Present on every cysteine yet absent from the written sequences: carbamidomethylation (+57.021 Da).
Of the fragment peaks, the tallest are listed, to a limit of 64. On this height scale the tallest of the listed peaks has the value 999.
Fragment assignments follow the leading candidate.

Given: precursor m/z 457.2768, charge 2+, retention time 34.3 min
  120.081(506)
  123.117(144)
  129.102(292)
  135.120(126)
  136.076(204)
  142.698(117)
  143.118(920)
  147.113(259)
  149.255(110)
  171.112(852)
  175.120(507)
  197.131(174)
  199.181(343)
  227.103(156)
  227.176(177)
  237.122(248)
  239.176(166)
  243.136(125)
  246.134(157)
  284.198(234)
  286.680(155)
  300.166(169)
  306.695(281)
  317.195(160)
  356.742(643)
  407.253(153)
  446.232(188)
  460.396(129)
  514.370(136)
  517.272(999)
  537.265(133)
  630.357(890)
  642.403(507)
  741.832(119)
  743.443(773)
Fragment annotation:
143.118 a2
171.112 b2
175.120 y1
199.181 int. LL-CO
227.176 int. LL
284.198 b3
300.166 y3-NH3
317.195 y3
446.232 y4
517.272 y5
630.357 y6
743.443 y7
Matches:
- AVLLAEAAR | 99%
Modifications: none
Molecular formula: C40H72N12O12
Theoretical neutral mass: 912.5393 Da
Precursor mass error: -0.2 ppm
Protein match: Sterol regulatory element-binding protein 2 (SREBF2, Q12772)
Residues: 1103-1111
Organism: Homo sapiens
Order not fixed by the main ion series: A1-V2

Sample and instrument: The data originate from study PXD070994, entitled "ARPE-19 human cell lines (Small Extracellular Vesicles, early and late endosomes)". This one is from Homo sapiens. Conditions of this sample: strain: ARPE-19; material: late endosomes; genotype: wild type. Cleaved with trypsin. Instrument for these spectra: Q Exactive HF.